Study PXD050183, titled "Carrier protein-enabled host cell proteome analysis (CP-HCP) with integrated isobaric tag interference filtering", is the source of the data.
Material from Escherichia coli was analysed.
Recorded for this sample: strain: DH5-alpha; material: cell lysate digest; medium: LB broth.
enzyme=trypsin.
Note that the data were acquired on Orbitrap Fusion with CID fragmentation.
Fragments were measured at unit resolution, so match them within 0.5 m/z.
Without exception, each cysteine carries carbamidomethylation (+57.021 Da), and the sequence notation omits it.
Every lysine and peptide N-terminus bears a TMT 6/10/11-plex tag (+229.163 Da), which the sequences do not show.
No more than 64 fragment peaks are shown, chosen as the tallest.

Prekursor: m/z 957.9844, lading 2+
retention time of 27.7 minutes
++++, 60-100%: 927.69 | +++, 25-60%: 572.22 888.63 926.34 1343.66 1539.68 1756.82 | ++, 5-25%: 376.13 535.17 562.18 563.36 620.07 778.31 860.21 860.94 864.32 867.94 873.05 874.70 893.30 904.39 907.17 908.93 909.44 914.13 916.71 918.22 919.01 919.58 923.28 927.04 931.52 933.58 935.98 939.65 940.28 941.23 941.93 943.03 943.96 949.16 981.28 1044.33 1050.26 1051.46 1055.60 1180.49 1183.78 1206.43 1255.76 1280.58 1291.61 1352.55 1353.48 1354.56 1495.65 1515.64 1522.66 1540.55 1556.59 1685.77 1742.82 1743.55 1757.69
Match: GIGDYESWSEADK
Estimated confidence: near certain
Alternative assignments: none found
PTMs: only the fixed ones; Calculated monoisotopic mass: 1913.9413 Da; Precursor mass error: +6.8 ppm; Explained intensity: 33%; Neutral mass: 1913.954 Da; Cleavage: one end was not made by the enzyme; Order not shown by the fragments: G1-I2, G3-D4, S7-W8, S9-E10, A11-D12
Annotation: 376.13 is y1+; 562.18 is y3+; 572.22 is b4+; 778.31 is y5+; 864.32 is b6+; 923.28 is a7+; 949.16 is parent-H2O++; 1051.46 is y7+; 1180.49 is y8+; 1206.43 is b9-H2O+; 1343.66 is y9+; 1353.48 is b10+; 1354.56 is b10+ M+1; 1515.64 is y11+; 1539.68 is b12+; 1540.55 is b12+ M+1